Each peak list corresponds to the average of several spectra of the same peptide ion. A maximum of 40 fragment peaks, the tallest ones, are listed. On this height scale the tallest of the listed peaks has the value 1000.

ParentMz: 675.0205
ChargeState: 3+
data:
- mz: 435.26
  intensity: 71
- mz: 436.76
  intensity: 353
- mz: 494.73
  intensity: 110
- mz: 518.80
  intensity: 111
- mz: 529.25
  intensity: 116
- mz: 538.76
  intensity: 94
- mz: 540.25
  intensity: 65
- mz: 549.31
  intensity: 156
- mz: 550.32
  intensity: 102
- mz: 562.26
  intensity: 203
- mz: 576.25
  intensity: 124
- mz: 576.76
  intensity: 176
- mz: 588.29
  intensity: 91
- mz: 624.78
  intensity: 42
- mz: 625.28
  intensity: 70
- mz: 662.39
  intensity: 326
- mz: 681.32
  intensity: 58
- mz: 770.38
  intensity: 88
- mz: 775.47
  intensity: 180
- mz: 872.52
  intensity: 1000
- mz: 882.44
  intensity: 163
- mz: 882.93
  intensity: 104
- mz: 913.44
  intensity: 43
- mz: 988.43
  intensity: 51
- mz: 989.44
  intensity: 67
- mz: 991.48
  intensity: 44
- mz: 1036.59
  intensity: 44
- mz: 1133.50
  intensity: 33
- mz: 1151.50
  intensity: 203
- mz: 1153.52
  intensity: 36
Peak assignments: 435.26 y3 +FLR, 549.31 y4 +N, 662.39 y5 +L, 775.47 y6 +L, 872.52 y7 +P, 436.76 y7++, 588.29 y14+++, 770.38 b6, 988.43 b8 +SM, 494.73 b8++, 1151.50 b9 +Y, 576.25 b9++, 624.78 b10++ +P, 681.32 b11++ +L, 1133.50 b9-H2O, 550.32 y4 13C, 576.76 b9++ 13C
Putative peptide: LFHDKESMYPLLNFLR [90%]
PTMs: none | Theoretical neutral mass: 2022.0397 Da | Share of listed intensity explained: 73% | Taxon: Zea mays

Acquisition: Species: Zea mays. For these spectra the fragmentation method was CID.